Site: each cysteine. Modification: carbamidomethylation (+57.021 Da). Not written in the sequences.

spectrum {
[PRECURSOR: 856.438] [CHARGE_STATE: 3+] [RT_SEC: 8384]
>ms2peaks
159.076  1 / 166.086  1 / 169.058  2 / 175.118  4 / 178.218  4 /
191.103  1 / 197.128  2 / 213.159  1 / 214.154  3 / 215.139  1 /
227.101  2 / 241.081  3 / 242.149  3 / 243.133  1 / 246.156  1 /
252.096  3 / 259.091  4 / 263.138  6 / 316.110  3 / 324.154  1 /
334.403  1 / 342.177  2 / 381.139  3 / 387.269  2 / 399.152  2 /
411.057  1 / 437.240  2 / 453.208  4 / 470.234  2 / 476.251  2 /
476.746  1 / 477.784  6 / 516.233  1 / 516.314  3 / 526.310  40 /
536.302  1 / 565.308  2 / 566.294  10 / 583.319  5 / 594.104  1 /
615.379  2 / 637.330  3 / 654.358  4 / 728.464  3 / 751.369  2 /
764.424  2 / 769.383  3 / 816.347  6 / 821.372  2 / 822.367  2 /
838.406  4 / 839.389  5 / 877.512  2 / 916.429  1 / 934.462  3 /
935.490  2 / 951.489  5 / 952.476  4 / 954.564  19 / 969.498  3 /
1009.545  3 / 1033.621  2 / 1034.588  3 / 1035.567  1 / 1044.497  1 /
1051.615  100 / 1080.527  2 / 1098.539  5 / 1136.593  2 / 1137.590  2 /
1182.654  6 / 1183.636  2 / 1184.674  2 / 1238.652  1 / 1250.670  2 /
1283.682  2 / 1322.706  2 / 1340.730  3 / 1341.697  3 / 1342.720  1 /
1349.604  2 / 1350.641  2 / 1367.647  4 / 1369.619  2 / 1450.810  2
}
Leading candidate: QLNNLADSIEEGTMPPELVEVIR [99%]
Mods: none
Elemental formula: C110H183N29O39S
Taxon: Homo sapiens
Precursor neutral mass: 2566.292 Da
Residues whose order the peaks leave open: Q1-L2, S8-I9, P16-E17, V21-I22
Fragment matches: 159.076 -> int GT; 175.118 -> y1; 213.159 -> int LV; 214.154 -> a2; 215.139 -> int IE-CO; 227.101 -> int PE; 241.081 -> int EE-H2O; 242.149 -> b2; 243.133 -> int IE; 259.091 -> int EE; 324.154 -> int PPE; 342.177 -> int LNN; 387.269 -> y3; 437.240 -> int PPEL; 453.208 -> b4-NH3; 470.234 -> b4; 477.784 -> y8++; 516.314 -> y4; 526.310 -> y9++; 565.308 -> b5-H2O; 566.294 -> b5-NH3; 583.319 -> b5; 615.379 -> y5; 637.330 -> b6-NH3; 654.358 -> b6; 728.464 -> y6; 751.369 -> b7-H2O; 769.383 -> b7; 838.406 -> b8-H2O; 839.389 -> b8-NH3; 951.489 -> b9-H2O; 952.476 -> b9-NH3; 954.564 -> y8; 969.498 -> b9; 1034.588 -> y9-NH3; 1051.615 -> y9; 1080.527 -> b10-H2O; 1098.539 -> b10; 1182.654 -> y10; 1283.682 -> y11; 1322.706 -> y12-H2O; 1340.730 -> y12; 1367.647 -> b13-H2O

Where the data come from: Sample: Homo sapiens. The protease here was trypsin. The data come from Orbitrap Fusion Lumos.